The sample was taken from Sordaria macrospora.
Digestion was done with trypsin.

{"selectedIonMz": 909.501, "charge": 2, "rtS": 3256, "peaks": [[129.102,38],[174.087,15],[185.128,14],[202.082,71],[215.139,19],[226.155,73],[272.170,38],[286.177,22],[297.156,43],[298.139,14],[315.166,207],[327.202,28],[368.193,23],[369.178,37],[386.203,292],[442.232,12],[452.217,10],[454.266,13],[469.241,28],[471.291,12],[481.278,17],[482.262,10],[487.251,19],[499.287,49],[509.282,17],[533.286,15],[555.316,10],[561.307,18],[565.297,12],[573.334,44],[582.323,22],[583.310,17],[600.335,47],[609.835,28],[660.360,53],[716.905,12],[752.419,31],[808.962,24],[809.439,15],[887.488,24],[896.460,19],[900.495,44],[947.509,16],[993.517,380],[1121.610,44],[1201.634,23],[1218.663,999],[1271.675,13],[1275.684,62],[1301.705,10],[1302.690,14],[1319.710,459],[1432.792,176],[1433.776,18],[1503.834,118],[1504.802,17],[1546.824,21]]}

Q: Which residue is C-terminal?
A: Arginine (R).

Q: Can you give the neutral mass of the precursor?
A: Taking the proton mass 1.00728 off the m/z and then multiplying by 2 gives 1816.987 Da.

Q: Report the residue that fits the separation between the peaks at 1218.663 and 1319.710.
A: Measured gap 101.047 versus residue mass 101.048: a match to threonine (T).

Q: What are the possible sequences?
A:
1. NSLAITPKPSYLFNPR - very high, 99%

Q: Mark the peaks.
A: {"174.087": "a2", "185.128": "internal LA", "202.082": "b2", "215.139": "internal IT", "226.155": "internal PK", "272.170": "y2", "286.177": "internal AIT", "297.156": "b3-H2O", "298.139": "b3-NH3", "315.166": "b3", "327.202": "internal TPK", "368.193": "b4-H2O", "369.178": "b4-NH3", "386.203": "b4", "471.291": "a5", "481.278": "b5-H2O", "482.262": "b5-NH3", "499.287": "b5", "533.286": "y4", "561.307": "y9²⁺", "582.323": "b6-H2O", "583.310": "b6-NH3", "600.335": "b6", "609.835": "y10²⁺", "660.360": "y11²⁺", "752.419": "y13²⁺", "808.962": "y14²⁺", "896.460": "y7", "900.495": "p-H2O²⁺", "993.517": "y8", "1121.610": "y9", "1201.634": "y10-NH3", "1218.663": "y10", "1301.705": "y11-H2O", "1302.690": "y11-NH3", "1319.710": "y11", "1432.792": "b13", "1503.834": "y13", "1546.824": "b14"}

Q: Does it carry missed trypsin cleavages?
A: None.

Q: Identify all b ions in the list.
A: b2, b3, b4, b5, b6, b13 and b14.

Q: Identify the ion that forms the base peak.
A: Ion: y10. m/z: 1218.663. Corresponds to the last 10 residues (PKPSYLFNPR), charge 1+.